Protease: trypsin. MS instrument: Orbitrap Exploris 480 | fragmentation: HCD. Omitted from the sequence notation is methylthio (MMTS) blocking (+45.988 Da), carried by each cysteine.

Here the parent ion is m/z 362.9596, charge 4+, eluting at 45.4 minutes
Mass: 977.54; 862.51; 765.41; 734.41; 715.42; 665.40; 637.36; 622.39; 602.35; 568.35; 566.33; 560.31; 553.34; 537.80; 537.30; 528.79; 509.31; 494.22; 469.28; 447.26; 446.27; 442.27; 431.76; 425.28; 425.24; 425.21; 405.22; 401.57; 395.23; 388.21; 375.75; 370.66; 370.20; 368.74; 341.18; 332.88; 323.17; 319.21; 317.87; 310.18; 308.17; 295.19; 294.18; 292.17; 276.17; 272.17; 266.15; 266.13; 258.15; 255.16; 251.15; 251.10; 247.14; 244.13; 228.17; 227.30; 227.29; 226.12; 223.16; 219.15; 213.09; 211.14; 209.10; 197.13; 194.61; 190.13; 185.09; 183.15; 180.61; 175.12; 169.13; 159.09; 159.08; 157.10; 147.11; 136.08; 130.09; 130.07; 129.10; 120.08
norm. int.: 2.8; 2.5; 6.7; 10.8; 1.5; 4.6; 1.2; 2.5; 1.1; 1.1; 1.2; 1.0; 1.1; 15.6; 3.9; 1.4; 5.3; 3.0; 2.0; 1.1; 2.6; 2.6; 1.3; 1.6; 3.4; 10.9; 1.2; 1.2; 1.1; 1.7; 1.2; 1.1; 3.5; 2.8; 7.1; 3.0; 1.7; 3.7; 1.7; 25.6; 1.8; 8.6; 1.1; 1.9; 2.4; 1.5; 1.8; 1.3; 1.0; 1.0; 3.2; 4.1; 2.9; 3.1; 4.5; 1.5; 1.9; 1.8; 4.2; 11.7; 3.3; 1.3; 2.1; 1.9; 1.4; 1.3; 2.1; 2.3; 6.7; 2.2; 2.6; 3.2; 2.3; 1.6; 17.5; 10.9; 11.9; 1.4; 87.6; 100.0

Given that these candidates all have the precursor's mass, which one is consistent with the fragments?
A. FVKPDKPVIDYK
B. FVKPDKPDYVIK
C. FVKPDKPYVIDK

Answer A: FVKPDKPVIDYK. In terms of matched b and y ions, the counts are 12 for A, 10 for B and 10 for C.

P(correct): 99%
Fragment annotation: y1 = 147.11, y2 = 310.18, y3 = 425.21, y5 = 637.36, y6 = 734.41, y7 = 862.51, y7^2 = 431.76, y8 = 977.54, y9^2 = 537.80, y10^3 = 401.57, b2 = 247.14, b6 = 715.42, y1-18 = 129.10, y1-17 = 130.09, y2-18 = 292.17, y9-18^2 = 528.79, a2 = 219.15, PV-28 internal = 169.13, PD-28 internal = 185.09, PV internal = 197.13, PD internal = 213.09, VK internal = 228.17, DK internal = 244.13, KPD internal = 341.18, PVID internal = 425.24, KPDK internal = 469.28, PDKPV internal = 537.30, imm. F = 120.08, imm. Y = 136.08